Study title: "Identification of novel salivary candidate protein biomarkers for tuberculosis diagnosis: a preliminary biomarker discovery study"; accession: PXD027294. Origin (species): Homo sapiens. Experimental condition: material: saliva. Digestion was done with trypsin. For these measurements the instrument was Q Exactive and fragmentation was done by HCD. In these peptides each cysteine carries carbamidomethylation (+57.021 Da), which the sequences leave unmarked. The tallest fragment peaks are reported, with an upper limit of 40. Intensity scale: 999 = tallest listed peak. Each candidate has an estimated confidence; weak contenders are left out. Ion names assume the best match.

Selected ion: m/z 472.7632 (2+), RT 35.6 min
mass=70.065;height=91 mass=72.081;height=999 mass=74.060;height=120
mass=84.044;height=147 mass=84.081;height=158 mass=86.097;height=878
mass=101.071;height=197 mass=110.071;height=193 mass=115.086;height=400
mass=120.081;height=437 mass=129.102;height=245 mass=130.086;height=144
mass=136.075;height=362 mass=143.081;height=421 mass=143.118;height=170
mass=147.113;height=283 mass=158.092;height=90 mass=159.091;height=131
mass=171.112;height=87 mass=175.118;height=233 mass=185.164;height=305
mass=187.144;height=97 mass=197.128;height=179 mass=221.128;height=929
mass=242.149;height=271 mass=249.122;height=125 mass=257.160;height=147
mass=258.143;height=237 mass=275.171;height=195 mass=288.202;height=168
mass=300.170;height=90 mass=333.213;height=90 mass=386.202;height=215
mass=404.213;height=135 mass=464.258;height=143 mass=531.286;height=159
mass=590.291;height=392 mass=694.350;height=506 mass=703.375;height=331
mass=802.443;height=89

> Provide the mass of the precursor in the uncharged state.
943.512 Da, calculated as (m/z − 1.00728) × 2.

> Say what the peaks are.
immonium V 72.08, immonium L/I 86.10, b2 143.08, a2 115.09, y4 590.29, y5 703.38, y1 147.11, b3 242.15, y1-H2O 129.10, y2-NH3 258.14, y3-H2O 386.20, immonium Q 101.07, y2 275.17, AV-CO internal 143.12, immonium K-NH3 84.08, immonium E-H2O 84.04, y2-H2O 257.16, y1-NH3 130.09, y3 404.21, immonium W 159.09, LW internal 300.17, y6 802.44, AV internal 171.11

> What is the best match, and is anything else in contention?
AAVLWEQK (firm)

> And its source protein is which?
All-trans-retinol dehydrogenase [NAD(+)] ADH7 (ADH7, P40394), residues 24 to 31.